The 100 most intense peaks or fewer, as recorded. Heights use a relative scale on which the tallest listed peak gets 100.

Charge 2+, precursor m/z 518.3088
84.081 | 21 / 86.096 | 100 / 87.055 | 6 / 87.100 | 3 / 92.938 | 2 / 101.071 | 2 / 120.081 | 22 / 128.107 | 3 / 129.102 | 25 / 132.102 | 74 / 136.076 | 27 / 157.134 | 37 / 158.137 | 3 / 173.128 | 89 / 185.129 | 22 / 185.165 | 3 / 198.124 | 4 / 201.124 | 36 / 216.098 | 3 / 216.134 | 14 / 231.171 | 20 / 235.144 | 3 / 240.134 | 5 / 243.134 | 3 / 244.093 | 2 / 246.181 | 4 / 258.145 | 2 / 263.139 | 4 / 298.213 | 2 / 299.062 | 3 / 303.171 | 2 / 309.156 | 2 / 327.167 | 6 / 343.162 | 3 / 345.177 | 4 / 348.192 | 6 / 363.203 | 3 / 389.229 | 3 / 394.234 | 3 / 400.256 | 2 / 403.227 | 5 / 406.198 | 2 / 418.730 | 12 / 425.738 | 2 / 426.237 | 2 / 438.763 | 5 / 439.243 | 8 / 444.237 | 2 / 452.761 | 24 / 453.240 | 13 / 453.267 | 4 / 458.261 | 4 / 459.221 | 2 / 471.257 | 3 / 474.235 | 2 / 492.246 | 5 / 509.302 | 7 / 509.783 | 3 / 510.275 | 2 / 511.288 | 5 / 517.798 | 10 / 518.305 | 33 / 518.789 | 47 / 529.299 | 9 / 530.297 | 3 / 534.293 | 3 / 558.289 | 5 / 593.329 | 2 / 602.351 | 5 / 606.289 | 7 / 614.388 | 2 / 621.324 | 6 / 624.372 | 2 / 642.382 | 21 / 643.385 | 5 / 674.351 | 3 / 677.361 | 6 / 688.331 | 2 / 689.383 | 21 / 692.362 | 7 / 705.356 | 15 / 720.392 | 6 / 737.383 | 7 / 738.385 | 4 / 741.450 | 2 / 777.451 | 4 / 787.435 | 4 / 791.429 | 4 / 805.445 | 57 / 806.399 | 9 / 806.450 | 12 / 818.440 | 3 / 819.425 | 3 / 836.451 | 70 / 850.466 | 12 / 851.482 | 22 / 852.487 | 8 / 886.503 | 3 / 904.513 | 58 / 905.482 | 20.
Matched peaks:
m/z 132.102: y1 +I
m/z 231.171: y2 +V
m/z 394.234: y3 +Y
m/z 851.482: y7
m/z 185.129: b2 +AL
m/z 400.256: b4 +SK
m/z 529.299: b5 +E
m/z 642.382: b6 +I
m/z 805.445: b7 +Y
m/z 403.227: b7(2+)
m/z 904.513: b8 +V
m/z 452.761: b8(2+)
m/z 511.288: b5-18
m/z 624.372: b6-18
m/z 787.435: b7-18
m/z 886.503: b8-18
m/z 157.134: a2
m/z 614.388: a6
m/z 777.451: a7
m/z 509.302: prec-18(2+)
m/z 518.305: prec(2+)
m/z 198.124: int. SK-18
m/z 216.134: int. SK
m/z 235.144: int. YV-28
m/z 240.134: int. KE-18
m/z 243.134: int. EI
m/z 258.145: int. KE
m/z 263.139: int. YV
m/z 327.167: int. SKE-18
m/z 345.177: int. SKE
m/z 406.198: int. EIY
m/z 458.261: int. LSKE
m/z 534.293: int. KEIY
m/z 84.081: imm(K-17)
m/z 86.096: imm(L/I)
m/z 136.076: imm(Y)
m/z 87.100: imm(L/I) isotope
m/z 158.137: a2 isotope
m/z 643.385: b6 isotope
m/z 806.450: b7 isotope
m/z 852.487: y7 isotope
Candidates, best first: {"ALSKEIYVI": "99%"}
Chemical formula: C49H82N10O14; Theoretical neutral mass: 1034.6012 Da; Explained intensity: 53%; Bond coverage: 6 of 8; Protein match: ATP synthase peripheral stalk subunit b, mitochondrial (ATP5PB, P24539); Protein positions: 87-95; Observed mass: 1034.603 Da; Residues the ladder does not order: A1-L2, S3-K4
Likely co-fragmented peptide: SLFSKENVL/2 at m/z 518.79, with b2 201.124, b3 348.192, y5 602.351, y6 689.383, b6 692.362, b7 806.399, y7 836.451

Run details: Sampled organism(s): Homo sapiens. Conditions of this sample: run type: fraction series; strain: SK-N-MC expressing HLA-A*02:01; material: cells; health: Ewing sarcoma; treatment: interferon gamma; dose: 100 IU/mL; time: 24 h; extract: HLA class I peptides (bb7.2 immunoprecipitation); fraction: 3. A protease was not used on the sample before the peptides were measured. MS instrument: Orbitrap Fusion | fragmentation: HCD.